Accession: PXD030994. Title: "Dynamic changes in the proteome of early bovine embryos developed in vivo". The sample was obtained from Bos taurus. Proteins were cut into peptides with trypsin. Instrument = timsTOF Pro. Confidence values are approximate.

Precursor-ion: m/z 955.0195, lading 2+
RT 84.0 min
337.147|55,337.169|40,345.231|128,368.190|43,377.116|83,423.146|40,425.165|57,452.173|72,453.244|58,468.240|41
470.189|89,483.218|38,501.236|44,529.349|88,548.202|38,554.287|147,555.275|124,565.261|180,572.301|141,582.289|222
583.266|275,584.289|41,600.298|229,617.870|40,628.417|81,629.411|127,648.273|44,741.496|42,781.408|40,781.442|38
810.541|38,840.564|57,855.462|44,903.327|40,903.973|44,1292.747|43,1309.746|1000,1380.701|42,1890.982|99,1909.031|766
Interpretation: LSENGVPEQDVLVAIGLR [0.90]
Modifications: none
Molecular formula: C83H141N23O28
Monoisotopic mass: 1908.0316 Da
Intensity explained: 67%
Cleavages seen: 7 of 17
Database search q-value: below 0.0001
From protein: Hyaluronan and proteoglycan link protein 3 (HAPLN3, A5PK97)
Protein positions: 91-108
Protein's organism: Bos taurus
Residues the ladder does not order: L1-G5, P7-D10, A14-I15, G16-R18
Explained peaks:
337.147|55 (unassigned),337.169|40 (unassigned),345.231|128 (y3),368.190|43 (unassigned),377.116|83 (unassigned),423.146|40 (unassigned),425.165|57 (unassigned),452.173|72 (unassigned),453.244|58 (unassigned),468.240|41 (unassigned)
470.189|89 (internal PEQD),483.218|38 (b5-18),501.236|44 (b5),529.349|88 (y5),548.202|38 (unassigned),554.287|147 (unassigned),555.275|124 (unassigned),565.261|180 (unassigned),572.301|141 (a6),582.289|222 (b6-18)
583.266|275 (b6-17),584.289|41 (unassigned),600.298|229 (b6),617.870|40 (unassigned),628.417|81 (y6),629.411|127 (unassigned),648.273|44 (unassigned),741.496|42 (y7),781.408|40 (unassigned),781.442|38 (y15-18^2)
810.541|38 (unassigned),840.564|57 (y8),855.462|44 (unassigned),903.327|40 (unassigned),903.973|44 (unassigned),1292.747|43 (unassigned),1309.746|1000 (y12),1380.701|42 (b13),1890.982|99 (unassigned),1909.031|766 (precursor)